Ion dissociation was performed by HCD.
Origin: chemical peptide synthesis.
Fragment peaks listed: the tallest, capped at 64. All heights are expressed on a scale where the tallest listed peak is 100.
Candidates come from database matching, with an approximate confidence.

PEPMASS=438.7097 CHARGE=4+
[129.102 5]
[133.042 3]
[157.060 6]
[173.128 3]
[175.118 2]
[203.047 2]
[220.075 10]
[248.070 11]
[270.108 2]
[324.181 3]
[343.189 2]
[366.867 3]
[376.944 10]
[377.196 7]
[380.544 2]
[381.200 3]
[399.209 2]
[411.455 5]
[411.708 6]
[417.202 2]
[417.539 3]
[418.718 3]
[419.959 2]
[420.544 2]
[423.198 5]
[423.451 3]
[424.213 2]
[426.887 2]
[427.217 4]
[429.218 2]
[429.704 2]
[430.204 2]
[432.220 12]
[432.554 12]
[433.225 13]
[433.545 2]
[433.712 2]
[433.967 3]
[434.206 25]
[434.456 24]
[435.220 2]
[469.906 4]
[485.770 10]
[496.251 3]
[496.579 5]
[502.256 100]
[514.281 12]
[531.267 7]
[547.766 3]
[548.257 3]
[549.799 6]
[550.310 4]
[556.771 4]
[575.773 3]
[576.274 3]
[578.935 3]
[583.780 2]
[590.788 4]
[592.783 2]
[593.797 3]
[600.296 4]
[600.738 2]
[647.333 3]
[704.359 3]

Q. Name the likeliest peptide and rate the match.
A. C[Carbamidomethyl]SPNIC[Carbamidomethyl]LRHSQHSR (high)

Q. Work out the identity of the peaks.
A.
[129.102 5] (n/a)
[133.042 3] (a1)
[157.060 6] (n/a)
[173.128 3] (n/a)
[175.118 2] (y1)
[203.047 2] (n/a)
[220.075 10] (a2)
[248.070 11] (b2)
[270.108 2] (n/a)
[324.181 3] (n/a)
[343.189 2] (n/a)
[366.867 3] (n/a)
[376.944 10] (y12 4+)
[377.196 7] (y12 4+ iso1)
[380.544 2] (n/a)
[381.200 3] (y3-H2O)
[399.209 2] (y3)
[411.455 5] (n/a)
[411.708 6] (n/a)
[417.202 2] (n/a)
[417.539 3] (n/a)
[418.718 3] (n/a)
[419.959 2] (n/a)
[420.544 2] (n/a)
[423.198 5] (n/a)
[423.451 3] (n/a)
[424.213 2] (n/a)
[426.887 2] (n/a)
[427.217 4] (n/a)
[429.218 2] (n/a)
[429.704 2] (n/a)
[430.204 2] (n/a)
[432.220 12] (n/a)
[432.554 12] (n/a)
[433.225 13] (n/a)
[433.545 2] (n/a)
[433.712 2] (n/a)
[433.967 3] (n/a)
[434.206 25] (p-H2O 4+)
[434.456 24] (p-NH3 4+)
[435.220 2] (n/a)
[469.906 4] (y11 3+)
[485.770 10] (n/a)
[496.251 3] (n/a)
[496.579 5] (n/a)
[502.256 100] (y12 3+)
[514.281 12] (n/a)
[531.267 7] (y13 3+)
[547.766 3] (n/a)
[548.257 3] (n/a)
[549.799 6] (n/a)
[550.310 4] (n/a)
[556.771 4] (n/a)
[575.773 3] (n/a)
[576.274 3] (n/a)
[578.935 3] (n/a)
[583.780 2] (n/a)
[590.788 4] (y9 2+)
[592.783 2] (n/a)
[593.797 3] (n/a)
[600.296 4] (n/a)
[600.738 2] (n/a)
[647.333 3] (y10 2+)
[704.359 3] (y11 2+)